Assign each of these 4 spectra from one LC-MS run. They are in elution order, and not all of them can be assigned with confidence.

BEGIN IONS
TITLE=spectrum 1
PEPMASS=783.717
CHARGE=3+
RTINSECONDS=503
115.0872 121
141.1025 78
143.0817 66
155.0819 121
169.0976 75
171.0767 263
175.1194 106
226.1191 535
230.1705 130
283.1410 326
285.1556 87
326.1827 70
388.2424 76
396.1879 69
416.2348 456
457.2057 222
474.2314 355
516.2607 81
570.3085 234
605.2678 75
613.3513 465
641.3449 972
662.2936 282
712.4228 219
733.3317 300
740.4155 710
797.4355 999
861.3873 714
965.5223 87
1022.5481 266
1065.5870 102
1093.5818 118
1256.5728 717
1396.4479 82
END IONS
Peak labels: 115.0872: internal AA-CO; 141.1025: internal PA-CO; 143.0817: internal AA; 155.0819: internal PG; 169.0976: internal PA; 171.0767: internal P(ox)G; 175.1194: y1; 226.1191: internal PQ; 230.1705: intact tag; 283.1410: internal GPQ; 285.1556: internal GAVG; 388.2424: a2; 396.1879: internal P(ox)GPQ; 416.2348: b2; 457.2057: y4-NH3; 474.2314: y4; 570.3085: b4; 605.2678: y5; 613.3513: a5; 641.3449: b5; 662.2936: y6; 712.4228: a6; 733.3317: y7; 740.4155: b6; 797.4355: b7; 861.3873: y9; 965.5223: b9; 1022.5481: b10; 1065.5870: a11; 1093.5818: b11; 1256.5728: y13
Peptide candidates:
* (tmt)-GEPGAVGPAGAP(ox)GPQGAAGMP(ox)GER	65%
* other	35%

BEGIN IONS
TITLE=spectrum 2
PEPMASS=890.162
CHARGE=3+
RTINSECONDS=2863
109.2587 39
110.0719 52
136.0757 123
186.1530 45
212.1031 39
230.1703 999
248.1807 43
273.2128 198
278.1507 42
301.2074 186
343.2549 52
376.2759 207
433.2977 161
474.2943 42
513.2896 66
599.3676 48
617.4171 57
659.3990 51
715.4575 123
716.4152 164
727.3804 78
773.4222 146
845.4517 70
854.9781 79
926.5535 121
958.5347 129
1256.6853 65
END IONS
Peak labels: 230.1703: intact tag; 273.2128: a1; 301.2074: b1; 376.2759: y1; 433.2977: y2; 513.2896: b3; 599.3676: b7²⁺; 659.3990: y4; 716.4152: y5; 727.3804: b5; 845.4517: y6; 854.9781: b12²⁺; 958.5347: y7
Peptide candidates:
* (tmt)-APDVDIK(tmt)GPEIDIEGPEGK(tmt) with an M+2 precursor	99%
Chemical formula: C110[13C]12H199N24[15N]3O38
Calculated monoisotopic mass: 2665.4783 Da
Taxon: Danio rerio

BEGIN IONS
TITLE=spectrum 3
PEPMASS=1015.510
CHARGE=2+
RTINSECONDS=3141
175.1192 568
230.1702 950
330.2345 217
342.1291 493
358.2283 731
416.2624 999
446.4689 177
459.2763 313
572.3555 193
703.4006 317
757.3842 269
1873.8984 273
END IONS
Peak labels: 175.1192: y1; 230.1702: intact tag; 330.2345: a1; 342.1291: internal PED; 358.2283: b1; 416.2624: y3; 459.2763: b2; 572.3555: b3; 703.4006: b4; 757.3842: y6
Peptide candidates:
* (tmt)-QTLMFSATYPEDIQR with an M+1 precursor	99%
Chemical formula: C87[13C]4H142N21[15N]O28S
Calculated monoisotopic mass: 2028.0189 Da
Taxon: Danio rerio

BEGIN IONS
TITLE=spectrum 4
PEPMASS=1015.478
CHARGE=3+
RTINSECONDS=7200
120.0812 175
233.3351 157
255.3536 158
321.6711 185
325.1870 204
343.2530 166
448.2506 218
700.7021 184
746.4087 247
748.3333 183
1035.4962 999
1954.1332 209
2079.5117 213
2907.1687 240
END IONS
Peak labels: 120.0812: imm(F); 325.1870: internal PLN; 343.2530: b1; 448.2506: y4; 746.4087: b5; 1035.4962: b8
Peptide candidates:
* (tmt)-LMSANSSDLPLNIEC(cam)FMNDVDVSSR with an M+1 precursor	50%
* (tmt)-LMSANSSDLPLN(deam)IEC(cam)FMNDVDVSSR	5%
* (tmt)-LMSANSSDLPLNIEC(cam)FMN(deam)DVDVSSR	5%
* other	40%
The extra dalton could be deamidation or an isotope peak.

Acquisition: Biological source: Danio rerio. Sample details: material: testis; time: 21 days exposure. Cleavage enzyme: trypsin. The data come from Q Exactive.